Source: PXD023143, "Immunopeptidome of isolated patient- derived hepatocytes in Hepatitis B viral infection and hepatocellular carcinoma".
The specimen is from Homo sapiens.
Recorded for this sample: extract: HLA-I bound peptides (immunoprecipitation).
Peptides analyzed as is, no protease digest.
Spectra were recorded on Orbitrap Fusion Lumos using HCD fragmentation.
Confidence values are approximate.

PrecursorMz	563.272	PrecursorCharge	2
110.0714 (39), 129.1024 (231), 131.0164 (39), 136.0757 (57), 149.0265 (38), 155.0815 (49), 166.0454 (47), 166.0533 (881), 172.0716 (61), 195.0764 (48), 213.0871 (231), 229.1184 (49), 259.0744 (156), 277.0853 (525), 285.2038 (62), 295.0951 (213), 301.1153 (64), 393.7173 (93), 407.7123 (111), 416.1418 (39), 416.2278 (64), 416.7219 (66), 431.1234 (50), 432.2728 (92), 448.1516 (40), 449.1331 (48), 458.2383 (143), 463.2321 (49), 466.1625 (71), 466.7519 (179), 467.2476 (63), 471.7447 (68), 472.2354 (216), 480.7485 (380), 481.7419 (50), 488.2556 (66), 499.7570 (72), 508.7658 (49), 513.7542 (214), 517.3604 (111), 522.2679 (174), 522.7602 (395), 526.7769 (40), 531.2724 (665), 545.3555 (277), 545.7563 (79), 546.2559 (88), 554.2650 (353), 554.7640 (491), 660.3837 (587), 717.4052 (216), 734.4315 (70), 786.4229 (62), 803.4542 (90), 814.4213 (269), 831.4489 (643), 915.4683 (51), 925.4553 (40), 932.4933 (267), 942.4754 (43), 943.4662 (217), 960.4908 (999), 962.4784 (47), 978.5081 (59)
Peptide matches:
1) RKFLDGNEM(ox) [99%]
Calculated monoisotopic mass: 1124.5284 Da
From protein: Chloride intracellular channel protein 4 (CLIC4, Q9Y696)
Residues: 176-184
Measured neutral mass: 1124.529 Da
Stretches of unproven order: R1-K2
Peak identities: {"166.0533": "y1", "295.0951": "y2", "466.1625": "y4", "285.2038": "b2", "432.2728": "b3", "545.3555": "b4", "660.3837": "b5", "717.4052": "b6", "831.4489": "b7", "416.2278": "b7(2+)", "960.4908": "b8", "480.7485": "b8(2+)", "277.0853": "y2-H2O", "448.1516": "y4-H2O", "449.1331": "y4-NH3", "814.4213": "b7-NH3", "407.7123": "b7-NH3(2+)", "942.4754": "b8-H2O", "943.4662": "b8-NH3", "471.7447": "b8-H2O(2+)", "472.2354": "b8-NH3(2+)", "517.3604": "a4", "803.4542": "a7", "932.4933": "a8", "531.2724": "precursor-CH4SO(2+)", "554.2650": "precursor-H2O(2+)", "554.7640": "precursor-NH3(2+)", "172.0716": "int GN", "229.1184": "int LD", "301.1153": "int GNE", "416.1418": "int DGNE"}